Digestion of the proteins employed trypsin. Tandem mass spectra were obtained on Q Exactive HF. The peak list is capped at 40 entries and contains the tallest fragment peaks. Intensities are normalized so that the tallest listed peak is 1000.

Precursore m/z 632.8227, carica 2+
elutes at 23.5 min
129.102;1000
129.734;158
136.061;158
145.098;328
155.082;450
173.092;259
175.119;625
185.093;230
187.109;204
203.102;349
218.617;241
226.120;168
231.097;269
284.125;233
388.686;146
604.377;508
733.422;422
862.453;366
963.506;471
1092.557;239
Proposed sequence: ATETEESLTKR [99%]
Chemical formula: C51H89N15O22
Theoretical neutral mass: 1263.6307 Da
Error: +0.1 ppm
Matched intensity: 66%
Backbone bonds with an ion: 6 of 10
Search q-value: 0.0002
Neutral mass: 1263.631 Da
Marked peaks: 175.119 -> y1, 604.377 -> y5, 733.422 -> y6, 862.453 -> y7, 963.506 -> y8, 1092.557 -> y9, 173.092 -> b2, 155.082 -> b2-H2O, 284.125 -> b3-H2O, 145.098 -> a2, 203.102 -> int(TE-CO), 231.097 -> int(TE)